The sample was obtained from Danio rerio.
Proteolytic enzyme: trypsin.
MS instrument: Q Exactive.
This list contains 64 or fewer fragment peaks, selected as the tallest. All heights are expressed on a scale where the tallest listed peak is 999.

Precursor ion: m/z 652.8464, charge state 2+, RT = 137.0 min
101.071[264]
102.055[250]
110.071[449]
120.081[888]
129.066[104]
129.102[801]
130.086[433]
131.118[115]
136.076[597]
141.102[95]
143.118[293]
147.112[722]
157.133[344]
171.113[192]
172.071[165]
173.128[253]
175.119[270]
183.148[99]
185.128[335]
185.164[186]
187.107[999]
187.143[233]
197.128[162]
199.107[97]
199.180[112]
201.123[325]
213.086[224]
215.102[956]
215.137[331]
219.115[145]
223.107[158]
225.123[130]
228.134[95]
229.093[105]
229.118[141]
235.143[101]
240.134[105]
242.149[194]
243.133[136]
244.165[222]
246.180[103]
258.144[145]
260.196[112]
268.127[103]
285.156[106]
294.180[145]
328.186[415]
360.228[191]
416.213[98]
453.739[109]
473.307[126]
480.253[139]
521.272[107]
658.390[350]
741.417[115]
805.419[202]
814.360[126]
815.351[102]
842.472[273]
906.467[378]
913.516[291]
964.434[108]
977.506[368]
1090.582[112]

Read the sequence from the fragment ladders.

Neutral mass 1303.678 Da (precursor m/z 652.8464, 2+).

y ions read from the C-terminal end; the starting point is water plus a proton (19.018):
y1 147.112: +128.094 = K
y2 246.180: +99.068 = V
y3 360.228: +114.048 = N
y4 473.307: +113.079 = L/I
y6 658.390: +185.083 = a gap that could be A + N, or G + Q
y7 805.419: +147.029 = M(+15.99)
y8 906.467: +101.048 = T
y9 977.506: +71.039 = A
y10 1090.582: +113.076 = L/I
From the final y ion to the full peptide (MH+): 214.10 = a gap that could be D + V

b-ion series, N-terminus onward, starting at 1.007 (a proton):
b2 215.102: +214.095 = a gap that could be D + V
b3 328.186: +113.084 = L/I

Together the steps give {214.095}LATM[+15.9949]{185.083}LNVK, with each open stretch written as its mass. Each L may be isoleucine.

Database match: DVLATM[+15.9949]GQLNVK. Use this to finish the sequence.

214.095 = DV (calculated 214.095)
185.083 = GQ (calculated 185.080)
Whole peptide: calculated 1303.681 Da, measured 1303.678.

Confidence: secure, 99%
Interpreted peaks:
101.071 → Q immonium
129.102 → y1-H2O
130.086 → y1-NH3
147.112 → y1
187.107 → a2
215.102 → b2
246.180 → y2
328.186 → b3
360.228 → y3
453.739 → y8++
473.307 → y4
480.253 → y9-H2O++
658.390 → y6
805.419 → y7
815.351 → b8-NH3
842.472 → y8-CH4SO
906.467 → y8
977.506 → y9
1090.582 → y10